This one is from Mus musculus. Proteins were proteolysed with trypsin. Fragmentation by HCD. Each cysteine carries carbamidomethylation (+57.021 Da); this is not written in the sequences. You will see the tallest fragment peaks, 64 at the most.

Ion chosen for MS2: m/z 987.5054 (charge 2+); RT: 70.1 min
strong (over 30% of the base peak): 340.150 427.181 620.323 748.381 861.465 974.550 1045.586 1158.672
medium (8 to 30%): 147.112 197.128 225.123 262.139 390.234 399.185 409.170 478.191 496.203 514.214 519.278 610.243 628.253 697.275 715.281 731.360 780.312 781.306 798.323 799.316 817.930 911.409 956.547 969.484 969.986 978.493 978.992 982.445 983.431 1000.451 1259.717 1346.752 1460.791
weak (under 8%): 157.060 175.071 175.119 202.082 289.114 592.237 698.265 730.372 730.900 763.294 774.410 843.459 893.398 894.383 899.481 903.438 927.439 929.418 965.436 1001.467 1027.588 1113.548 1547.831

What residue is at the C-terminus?
Lysine, i.e. K.

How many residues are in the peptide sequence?
It has 18 residues.

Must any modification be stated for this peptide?
Yes: cyclisation to pyroglutamate on the N-terminus.

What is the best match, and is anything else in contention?
1) [-17.0265]-QLDSSNSTIAILQTEKDK (confidence 0.99)

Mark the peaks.
y1 = 147.112 | SS-18 internal = 157.060 | SS internal = 175.071 | a2 = 197.128 | SN internal = 202.082 | b2 = 225.123 | y2 = 262.139 | SSN internal = 289.114 | b3 = 340.150 | y3 = 390.234 | a4 = 399.185 | b4-18 = 409.170 | b4 = 427.181 | b5-18 = 496.203 | b5 = 514.214 | y4 = 519.278 | b6-18 = 610.243 | y5 = 620.323 | b6 = 628.253 | b7-18 = 697.275 | b7-17 = 698.265 | b7 = 715.281 | y6-18 = 730.372 | y13^2+ = 730.900 | y6-17 = 731.360 | y6 = 748.381 | y14^2+ = 774.410 | b8-18 = 798.323 | y15^2+ = 817.930 | y7-18 = 843.459 | y7 = 861.465 | b9-18 = 911.409 | b9 = 929.418 | y8-18 = 956.547 | y8 = 974.550 | precursor-18^2+ = 978.493 | precursor-17^2+ = 978.992 | b10-18 = 982.445 | b10-17 = 983.431 | b10 = 1000.451 | y9 = 1045.586 | b11 = 1113.548 | y10 = 1158.672 | y11 = 1259.717 | y12 = 1346.752 | y13 = 1460.791 | y14 = 1547.831

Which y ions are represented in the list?
y1, y2, y3, y4, y5, y6, y7, y8, y9, y10, y11, y12, y13, y14 and y15.